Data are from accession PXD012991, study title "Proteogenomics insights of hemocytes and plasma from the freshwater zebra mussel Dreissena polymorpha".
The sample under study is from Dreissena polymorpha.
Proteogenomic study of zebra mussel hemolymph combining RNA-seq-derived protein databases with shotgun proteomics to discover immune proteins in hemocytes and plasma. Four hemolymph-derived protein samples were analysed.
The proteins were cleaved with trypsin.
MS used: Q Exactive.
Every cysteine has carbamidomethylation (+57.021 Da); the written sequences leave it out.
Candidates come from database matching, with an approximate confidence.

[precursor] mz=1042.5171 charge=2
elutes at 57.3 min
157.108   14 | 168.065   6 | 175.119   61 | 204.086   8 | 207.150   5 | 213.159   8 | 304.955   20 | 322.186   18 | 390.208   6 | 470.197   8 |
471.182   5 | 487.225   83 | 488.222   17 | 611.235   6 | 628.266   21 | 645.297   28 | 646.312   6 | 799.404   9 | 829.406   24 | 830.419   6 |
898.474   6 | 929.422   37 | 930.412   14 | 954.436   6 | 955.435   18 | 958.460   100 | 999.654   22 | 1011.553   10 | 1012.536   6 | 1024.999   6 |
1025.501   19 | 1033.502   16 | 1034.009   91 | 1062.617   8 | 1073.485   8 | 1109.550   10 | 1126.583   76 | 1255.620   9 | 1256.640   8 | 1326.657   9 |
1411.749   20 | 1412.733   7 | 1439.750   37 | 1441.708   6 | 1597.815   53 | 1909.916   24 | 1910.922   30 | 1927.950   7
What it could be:
1. RQSDAQIVIDEALPGSNDR - 0.90
Formula: C85H142N28O33; Theoretical neutral mass: 2083.0294 Da; Mass error: -4.7 ppm; Backbone bonds with an ion: 10 of 18; Observed mass: 2083.020 Da
Peak assignments:
157.108,y1-H2O
175.119,y1
213.159,IV internal
470.197,b4-NH3
471.182,PGSND internal
487.225,b4
628.266,y6-NH3
645.297,y6
799.404,b7
829.406,y8
898.474,b8
958.460,y9
1011.553,b9
1033.502,p-H2O++
1034.009,p-NH3++
1073.485,y10
1109.550,b10-NH3
1126.583,b10
1255.620,b11
1326.657,b12
1411.749,a13
1439.750,b13
1597.815,y15
1909.916,b18
1910.922,y18-NH3
1927.950,y18